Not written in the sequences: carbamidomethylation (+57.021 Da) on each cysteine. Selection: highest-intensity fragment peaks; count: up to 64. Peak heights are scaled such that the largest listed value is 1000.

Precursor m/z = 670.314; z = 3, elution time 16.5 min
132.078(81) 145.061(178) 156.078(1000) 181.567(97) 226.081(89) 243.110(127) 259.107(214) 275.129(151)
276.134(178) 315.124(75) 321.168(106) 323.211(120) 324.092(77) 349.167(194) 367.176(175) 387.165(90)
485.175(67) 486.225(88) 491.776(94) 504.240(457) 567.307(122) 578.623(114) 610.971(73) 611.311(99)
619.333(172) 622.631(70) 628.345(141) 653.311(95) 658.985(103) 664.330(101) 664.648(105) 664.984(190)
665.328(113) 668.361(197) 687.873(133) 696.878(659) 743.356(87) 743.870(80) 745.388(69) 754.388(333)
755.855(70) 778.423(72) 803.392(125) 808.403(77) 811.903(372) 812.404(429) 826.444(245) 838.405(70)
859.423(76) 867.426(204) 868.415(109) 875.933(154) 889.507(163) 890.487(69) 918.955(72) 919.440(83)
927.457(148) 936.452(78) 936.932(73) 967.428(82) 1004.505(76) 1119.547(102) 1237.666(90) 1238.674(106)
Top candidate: SGNQDDGPQQRPPKPGGHH 99%
Chemical formula: C82H125N31O29
Monoisotopic mass: 2007.9259 Da
Matched intensity: 63%
Source protein: Proline-rich protein 4 (PRR4, Q16378)
Protein positions: 62-80
Species: Homo sapiens
Observed mass: 2007.920 Da
Residues the ladder does not order: S1-G2, P12-K14, P15-H18
Peak assignments: 156.08 = y1; 504.24 = y5; 826.44 = y8; 491.78 = y9²⁺; 1238.67 = y11; 668.36 = y12²⁺; 696.88 = y13²⁺; 754.39 = y14²⁺; 811.90 = y15²⁺; 875.93 = y16²⁺; 145.06 = b2; 259.11 = b3; 387.17 = b4; 927.46 = b18²⁺; 275.13 = y2-H2O; 611.31 = y11-NH3²⁺; 745.39 = y14-H2O²⁺; 803.39 = y15-NH3²⁺; 867.43 = y16-NH3²⁺; 485.18 = b5-NH3; 664.33 = prec-H2O³⁺; 664.65 = prec-NH3³⁺; 243.11 = int. NQ; 323.21 = int. PPK; 349.17 = int. PGGH; 664.98 = prec-NH3³⁺ 13C; 812.40 = y15²⁺ 13C

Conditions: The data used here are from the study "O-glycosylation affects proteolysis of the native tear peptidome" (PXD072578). Species: Homo sapiens. Sample details: material: tear fluid; extract: endogenous peptides (10 kDa filtrate). The peptides were analyzed without enzymatic digestion. The measurements used Orbitrap Eclipse as the mass spectrometer and HCD for fragmentation.